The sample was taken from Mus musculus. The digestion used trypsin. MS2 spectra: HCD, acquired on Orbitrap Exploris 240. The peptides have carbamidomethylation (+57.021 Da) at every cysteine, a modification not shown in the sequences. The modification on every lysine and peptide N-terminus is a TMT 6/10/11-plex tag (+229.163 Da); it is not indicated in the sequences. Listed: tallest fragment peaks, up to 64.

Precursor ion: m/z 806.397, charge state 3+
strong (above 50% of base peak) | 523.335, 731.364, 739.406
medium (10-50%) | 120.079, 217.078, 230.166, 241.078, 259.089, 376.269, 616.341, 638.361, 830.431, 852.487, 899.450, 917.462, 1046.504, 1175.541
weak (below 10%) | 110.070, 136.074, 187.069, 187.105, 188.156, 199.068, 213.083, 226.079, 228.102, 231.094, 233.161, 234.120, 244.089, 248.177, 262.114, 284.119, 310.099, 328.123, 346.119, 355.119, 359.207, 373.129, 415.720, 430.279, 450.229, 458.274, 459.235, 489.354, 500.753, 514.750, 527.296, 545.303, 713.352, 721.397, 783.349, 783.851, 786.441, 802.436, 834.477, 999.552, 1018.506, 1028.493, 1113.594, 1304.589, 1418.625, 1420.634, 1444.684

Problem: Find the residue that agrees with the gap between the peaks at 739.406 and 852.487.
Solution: The residue mass of leucine or isoleucine (L/I) is 113.084, which matches the gap of 113.081.

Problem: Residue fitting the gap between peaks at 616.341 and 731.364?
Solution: The gap comes to 115.023. The residue that fits is aspartate (D), residue mass 115.027.

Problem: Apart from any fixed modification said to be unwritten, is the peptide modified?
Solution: No modifications to list.

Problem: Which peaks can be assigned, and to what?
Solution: 376.269 (y1+ +K) | 523.335 (y2+ +F) | 638.361 (y3+ +D) | 739.406 (y4+ +T) | 852.487 (y5+ +L) | 999.552 (y6+ +F) | 1113.594 (y7+ +N) | 359.207 (b1+ +E) | 458.274 (b2+ +V) | 545.303 (b3+ +S) | 616.341 (b4+ +A) | 731.364 (b5+ +D) | 830.431 (b6+ +V) | 917.462 (b7+ +S) | 1046.504 (b8+ +E) | 1175.541 (b9+ +E) | 1304.589 (b10+ +E) | 1418.625 (b11+ +N) | 721.397 (y4-H2O+) | 834.477 (y5-H2O+) | 527.296 (b3-H2O+) | 713.352 (b5-H2O+) | 899.450 (b7-H2O+) | 1028.493 (b8-H2O+) | 430.279 (a2+) | 802.436 (a6+) | 1018.506 (a8+) | 187.069 (internal AD) | 187.105 (internal VS) | 199.068 (internal SE-H2O) | 217.078 (internal SE) | 226.079 (internal EN-H2O) | 231.094 (internal EE-CO) | 234.120 (internal NF-CO) | 241.078 (internal EE-H2O) | 244.089 (internal EN) | 259.089 (internal EE) | 262.114 (internal NF) | 346.119 (internal SEE) | 355.119 (internal EEN-H2O) | 373.129 (internal EEN) | 120.079 (imm F) | 230.166 (tag ion)

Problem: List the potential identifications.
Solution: {"EVSADVSEEENFLTDFK": "almost certain"}

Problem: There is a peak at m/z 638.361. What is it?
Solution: The identity of the m/z 638.361 peak is y3+: the last 3 residues (DFK), charge 1+.

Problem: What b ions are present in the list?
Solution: b1, b2, b3, b4, b5, b6, b7, b8, b9, b10 and b11.

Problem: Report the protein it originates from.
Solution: Receptor-type tyrosine-protein phosphatase zeta (Ptprz1, B9EKR1), residues 570 to 586.